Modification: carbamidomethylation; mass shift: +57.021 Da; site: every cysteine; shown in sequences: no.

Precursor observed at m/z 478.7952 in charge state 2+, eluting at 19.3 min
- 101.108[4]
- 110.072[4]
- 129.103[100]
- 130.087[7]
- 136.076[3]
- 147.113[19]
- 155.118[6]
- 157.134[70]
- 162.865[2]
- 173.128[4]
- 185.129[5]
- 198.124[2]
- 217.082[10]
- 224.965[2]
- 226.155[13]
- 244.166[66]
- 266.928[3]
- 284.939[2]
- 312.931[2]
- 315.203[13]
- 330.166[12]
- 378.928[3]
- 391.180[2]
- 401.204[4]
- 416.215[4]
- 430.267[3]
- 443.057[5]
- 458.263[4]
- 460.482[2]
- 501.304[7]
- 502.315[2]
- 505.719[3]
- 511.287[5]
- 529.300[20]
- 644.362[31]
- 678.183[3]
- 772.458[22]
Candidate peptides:
* AIKSEIAPK | 99%
Source protein: phosphoserine phosphatase (FUT82_00625, A0A0B7GUH7)
Location: 327-335
Residues the ladder does not order: A1-I2, S4-E5
Fragment matches: y(1) at 147.113 | y(2) at 244.166 | y(3) at 315.203 | y(6) at 644.362 | y(7) at 772.458 | b(2) at 185.129 | b(5) at 529.300 | y(1)-H2O at 129.103 | y(1)-NH3 at 130.087 | y(2)-H2O at 226.155 | b(5)-H2O at 511.287 | a(2) at 157.134 | a(5) at 501.304 | int SE at 217.082 | int SEI at 330.166 | int SEIA at 401.204 | int IKSE at 458.263 | imm. K at 101.108

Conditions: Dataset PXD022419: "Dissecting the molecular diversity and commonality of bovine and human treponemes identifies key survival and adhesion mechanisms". Digestion of the proteins employed trypsin. The experiment used Q Exactive as its mass spectrometer.